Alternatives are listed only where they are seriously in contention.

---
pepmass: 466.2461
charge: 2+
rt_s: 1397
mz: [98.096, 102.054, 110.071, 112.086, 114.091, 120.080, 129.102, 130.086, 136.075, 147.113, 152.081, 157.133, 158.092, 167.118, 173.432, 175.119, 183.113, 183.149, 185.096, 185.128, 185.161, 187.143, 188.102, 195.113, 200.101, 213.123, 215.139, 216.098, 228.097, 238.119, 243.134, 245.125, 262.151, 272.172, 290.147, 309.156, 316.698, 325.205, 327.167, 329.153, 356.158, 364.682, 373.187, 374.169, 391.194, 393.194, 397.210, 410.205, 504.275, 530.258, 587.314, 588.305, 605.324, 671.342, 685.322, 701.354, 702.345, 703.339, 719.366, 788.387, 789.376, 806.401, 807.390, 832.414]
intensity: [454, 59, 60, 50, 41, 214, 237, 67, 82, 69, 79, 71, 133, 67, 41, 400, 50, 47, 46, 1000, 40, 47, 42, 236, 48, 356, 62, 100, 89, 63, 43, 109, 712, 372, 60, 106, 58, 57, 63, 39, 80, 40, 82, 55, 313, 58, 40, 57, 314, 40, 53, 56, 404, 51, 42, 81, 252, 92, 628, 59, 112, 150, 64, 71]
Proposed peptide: (+26.02)-VSNTLESR (0.90)
Modified residues: an acetaldehyde adduct on the N-terminus
Calculated monoisotopic mass: 930.4771 Da
Error: +0.6 ppm
Intensity explained: 72%
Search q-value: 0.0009
Measured neutral mass: 930.478 Da
Order not fixed by the main ion series: none
Peak assignments: a2 = 185.13, y2 = 262.15, y6 = 719.37, a1 = 98.10, y5 = 605.32, y1 = 175.12, b2 = 213.12, y4 = 504.28, y3 = 391.19, y6-NH3 = 702.35, b2-H2O = 195.11, y7 = 806.40, y1-NH3 = 158.09, y7-NH3 = 789.38, y2-NH3 = 245.13, b3-H2O = 309.16, internal NT = 216.10, y3-H2O = 373.19, y6-H2O = 701.35, b3 = 327.17, internal TL = 215.14, y7-H2O = 788.39, imm E = 102.05, b4-H2O = 410.21, y5-NH3 = 588.31, y3-NH3 = 374.17, y5-H2O = 587.31, imm R-NH3 = 112.09, internal TL-CO = 187.14, internal LE = 243.13, internal NT-CO = 188.10

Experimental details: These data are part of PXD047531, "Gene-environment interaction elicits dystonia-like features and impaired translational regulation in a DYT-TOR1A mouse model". Sample organism: Mus musculus. Sample conditions: material: cerebral cortex; treatment: naive (no nerve injury); fraction: 5. Digestion was done with trypsin. Recorded with HCD fragmentation (instrument: Orbitrap Fusion).